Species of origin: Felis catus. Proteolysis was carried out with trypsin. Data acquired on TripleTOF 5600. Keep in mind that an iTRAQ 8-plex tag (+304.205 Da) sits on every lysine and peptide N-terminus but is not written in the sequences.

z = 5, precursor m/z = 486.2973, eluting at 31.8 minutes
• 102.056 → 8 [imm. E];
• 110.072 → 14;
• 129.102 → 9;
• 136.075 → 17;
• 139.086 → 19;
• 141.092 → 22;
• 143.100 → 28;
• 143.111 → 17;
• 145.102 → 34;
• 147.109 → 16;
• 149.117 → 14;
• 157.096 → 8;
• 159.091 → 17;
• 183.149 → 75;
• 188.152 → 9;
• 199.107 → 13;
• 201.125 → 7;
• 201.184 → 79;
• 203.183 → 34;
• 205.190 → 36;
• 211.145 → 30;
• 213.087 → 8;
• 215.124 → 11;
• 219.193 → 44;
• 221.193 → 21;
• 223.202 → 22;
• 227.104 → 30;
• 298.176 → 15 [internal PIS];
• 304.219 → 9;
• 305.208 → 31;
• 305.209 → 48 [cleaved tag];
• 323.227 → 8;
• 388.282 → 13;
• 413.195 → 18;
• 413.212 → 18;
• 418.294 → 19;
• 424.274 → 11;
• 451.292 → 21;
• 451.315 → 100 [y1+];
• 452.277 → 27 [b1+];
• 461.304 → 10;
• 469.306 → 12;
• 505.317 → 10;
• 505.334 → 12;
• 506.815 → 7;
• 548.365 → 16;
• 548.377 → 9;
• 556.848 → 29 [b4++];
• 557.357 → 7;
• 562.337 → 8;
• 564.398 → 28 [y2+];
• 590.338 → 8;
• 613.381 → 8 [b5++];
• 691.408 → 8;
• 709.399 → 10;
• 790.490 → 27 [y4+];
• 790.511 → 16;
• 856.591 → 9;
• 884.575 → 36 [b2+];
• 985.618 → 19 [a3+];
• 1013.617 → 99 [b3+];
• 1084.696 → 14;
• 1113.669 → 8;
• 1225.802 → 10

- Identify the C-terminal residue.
  The residue is lysine (K).

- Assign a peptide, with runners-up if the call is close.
  FKEVIPISDPELK - 99%

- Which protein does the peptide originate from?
  SMEK homolog 1 (PPP4R3A, A0ABI7XCF6), residues 246 to 258.

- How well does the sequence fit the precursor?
  theoretical_mz=486.2983; error=-2.1 ppm.